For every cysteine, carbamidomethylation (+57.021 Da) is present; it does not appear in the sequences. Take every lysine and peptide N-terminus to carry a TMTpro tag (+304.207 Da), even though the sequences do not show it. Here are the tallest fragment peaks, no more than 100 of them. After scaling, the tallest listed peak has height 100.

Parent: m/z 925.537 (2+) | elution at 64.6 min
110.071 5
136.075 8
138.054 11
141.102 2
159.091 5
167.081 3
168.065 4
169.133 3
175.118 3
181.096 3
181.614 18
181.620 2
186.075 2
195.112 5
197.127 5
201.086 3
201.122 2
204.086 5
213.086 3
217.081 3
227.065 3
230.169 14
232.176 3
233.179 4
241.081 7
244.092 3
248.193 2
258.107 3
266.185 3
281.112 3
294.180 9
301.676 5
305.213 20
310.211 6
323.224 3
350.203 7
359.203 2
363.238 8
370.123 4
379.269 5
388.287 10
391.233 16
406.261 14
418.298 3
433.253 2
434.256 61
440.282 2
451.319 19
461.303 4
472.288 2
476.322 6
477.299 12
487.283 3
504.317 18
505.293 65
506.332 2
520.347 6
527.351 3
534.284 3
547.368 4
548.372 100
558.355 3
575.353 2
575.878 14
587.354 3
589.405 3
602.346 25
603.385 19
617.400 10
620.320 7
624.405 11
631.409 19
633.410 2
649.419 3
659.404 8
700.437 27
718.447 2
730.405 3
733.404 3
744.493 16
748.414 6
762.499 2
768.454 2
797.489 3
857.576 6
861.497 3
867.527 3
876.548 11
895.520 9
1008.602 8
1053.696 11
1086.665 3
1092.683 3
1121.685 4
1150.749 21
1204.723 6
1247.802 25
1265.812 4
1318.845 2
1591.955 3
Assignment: EAPPPVLLT[Phospho]PK
Chance of being right: 0.99
Calculated mass: 1849.0611 Da; Share of listed intensity explained: 64%; Protein: Protein PRRC2A (PRRC2A, P48634); Order not fixed by the main ion series: P4-V6
Interpreted peaks:
* 169.13 = internal-PV-CO
* 195.11 = internal-PP
* 197.13 = internal-PV
* 294.18 = internal-PPV
* 305.21 = whole tag
* 310.21 = internal-PVL
* 391.23 = internal-PPPV
* 406.26 = a1
* 434.26 = b1
* 451.32 = y1
* 477.30 = a2
* 487.28 = b2-H2O
* 504.32 = internal-PPPVL
* 505.29 = b2
* 520.35 = internal-PPVLL
* 527.35 = y7-H3PO4++
* 548.37 = y2
* 575.88 = y8-H3PO4++
* 602.35 = b3
* 617.40 = internal-PPPVLL
* 624.41 = y9-H3PO4++
* 631.41 = y3-H3PO4
* 744.49 = y4-H3PO4
* 857.58 = y5-H3PO4
* 867.53 = a6
* 876.55 = precursor-H3PO4++
* 895.52 = b6
* 1008.60 = b7
* 1053.70 = y7-H3PO4
* 1121.69 = b8
* 1150.75 = y8-H3PO4
* 1204.72 = b9-H3PO4
* 1247.80 = y9-H3PO4
* 1318.85 = y10-H3PO4

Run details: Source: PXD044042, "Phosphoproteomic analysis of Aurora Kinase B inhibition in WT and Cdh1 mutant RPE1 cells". Sample: Homo sapiens. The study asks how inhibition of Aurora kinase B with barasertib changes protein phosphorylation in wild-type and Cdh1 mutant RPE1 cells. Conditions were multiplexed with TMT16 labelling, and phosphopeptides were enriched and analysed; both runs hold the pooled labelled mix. Sample details: strain: RPE1; material: cells; tmt mix: wild type and Cdh1 mutant, barasertib and untreated. Digested with trypsin. Note that the data were acquired on Orbitrap Eclipse with HCD fragmentation.